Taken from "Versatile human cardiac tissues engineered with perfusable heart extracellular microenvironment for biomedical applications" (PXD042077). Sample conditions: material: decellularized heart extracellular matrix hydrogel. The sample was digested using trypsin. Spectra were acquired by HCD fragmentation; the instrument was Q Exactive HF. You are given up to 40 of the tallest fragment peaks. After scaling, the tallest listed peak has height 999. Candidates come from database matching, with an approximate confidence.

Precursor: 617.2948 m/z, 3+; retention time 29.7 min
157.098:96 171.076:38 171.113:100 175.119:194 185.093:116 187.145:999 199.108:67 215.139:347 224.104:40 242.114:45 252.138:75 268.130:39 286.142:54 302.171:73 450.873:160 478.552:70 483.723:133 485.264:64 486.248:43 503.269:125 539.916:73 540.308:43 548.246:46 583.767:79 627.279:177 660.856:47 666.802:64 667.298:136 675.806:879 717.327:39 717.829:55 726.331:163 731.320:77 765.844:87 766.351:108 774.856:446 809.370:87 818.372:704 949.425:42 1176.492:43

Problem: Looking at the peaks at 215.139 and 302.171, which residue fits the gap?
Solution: Here the gap is 87.032, a match for serine (S) with its residue mass of 87.032.

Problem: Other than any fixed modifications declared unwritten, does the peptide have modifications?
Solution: No, nothing to report.

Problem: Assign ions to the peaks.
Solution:
175.12	y_1
503.27	y_4
252.14	y_4++
483.72	y_8++
548.25	y_9++
583.77	y_10++
627.28	y_11++
675.81	y_12++
726.33	y_13++
774.86	y_14++
818.37	y_15++
215.14	b_2
302.17	b_3
666.80	y_12-H2O++
667.30	y_12-NH3++
717.33	y_13-H2O++
765.84	y_14-H2O++
809.37	y_15-H2O++
187.15	a_2
157.10	internal-SP-CO
171.11	internal-PT-CO
185.09	internal-SP
199.11	internal-PT
268.13	internal-SPT-H2O
286.14	internal-SPT
717.83	y_13-H2O++ 13C
766.35	y_14-H2O++ 13C

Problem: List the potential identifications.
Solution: TLSPTPSAEGYQDGRDR
Confidence in the match: 0.99
Runners-up: none in contention